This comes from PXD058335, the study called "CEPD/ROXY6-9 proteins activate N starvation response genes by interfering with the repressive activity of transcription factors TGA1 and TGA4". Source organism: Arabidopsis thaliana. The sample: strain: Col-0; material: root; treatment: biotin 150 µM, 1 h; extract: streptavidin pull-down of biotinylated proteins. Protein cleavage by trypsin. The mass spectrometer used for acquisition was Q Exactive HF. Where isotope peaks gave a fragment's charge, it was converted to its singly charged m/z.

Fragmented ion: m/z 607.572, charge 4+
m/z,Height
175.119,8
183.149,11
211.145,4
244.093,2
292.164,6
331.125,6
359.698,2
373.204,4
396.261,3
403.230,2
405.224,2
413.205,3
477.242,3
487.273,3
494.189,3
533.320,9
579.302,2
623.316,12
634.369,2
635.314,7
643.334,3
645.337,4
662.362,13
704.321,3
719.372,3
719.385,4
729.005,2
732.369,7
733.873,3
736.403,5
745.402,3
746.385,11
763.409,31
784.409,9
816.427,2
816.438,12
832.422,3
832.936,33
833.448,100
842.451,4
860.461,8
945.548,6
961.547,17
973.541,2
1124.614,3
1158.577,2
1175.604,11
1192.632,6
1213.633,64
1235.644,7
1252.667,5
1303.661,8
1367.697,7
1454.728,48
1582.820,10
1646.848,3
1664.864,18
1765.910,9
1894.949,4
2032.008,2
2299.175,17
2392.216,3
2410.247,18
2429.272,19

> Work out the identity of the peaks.
y1 +R (175.119); y3 +LD (403.230); y5 +GY (623.316); y6 +L (736.403); y7 +P (833.448); y8 +K (961.547); y9 +Y (1124.614); y10 +Q (1252.667); y11 +D (1367.697); y12 +S (1454.728); y13(2+) +I (784.409); y14 +P (1664.864); y14(2+) (832.936); y15 +T (1765.910); y16 +E (1894.949); y17 +H (2032.008); y20 +GPL (2299.175); b4 (396.261); b5 +H (533.320); b6 +E (662.362); b7 +T (763.409); b8 +P (860.461); b9 +I (973.541); b9(2+) (487.273); b11 +SD (1175.604); b12 +Q (1303.661); b13(2+) +Y (733.873); y6-NH3 (719.372); y6-H2O(2+) (359.698); y7-NH3 (816.427); y10-NH3 (1235.644); y14-H2O (1646.848); b6-NH3 (645.337); b7-H2O (745.402); b7-NH3 (746.385); b7-H2O(2+) (373.204); b8-H2O (842.451); b11-NH3 (1158.577); b11-H2O(2+) (579.302); b12-H2O(2+) (643.334); a6 (634.369); a9 (945.548); PL-CO internal (183.149); PL internal (211.145); DQ internal (244.093); YK internal (292.164); SDQ internal (331.125); GPLH internal (405.224); PISD internal (413.205); PLHE internal (477.242); SDQY internal (494.189); PISDQY internal (704.321)

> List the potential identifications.
KGPLHETPISDQYKPLGYLDR
Confidence: confident, 99%
Other candidates: none close

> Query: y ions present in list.
y1, y3, y5, y6, y7, y8, y9, y10, y11, y12, y13, y14, y15, y16, y17 and y20.

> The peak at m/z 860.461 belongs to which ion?
Ion: b8. m/z: 860.461. Corresponds to the first 8 residues (KGPLHETP), charge 1+.

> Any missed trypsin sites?
n = 1; after K1.

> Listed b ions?
b4, b5, b6, b7, b8, b9, b11, b12 and b13.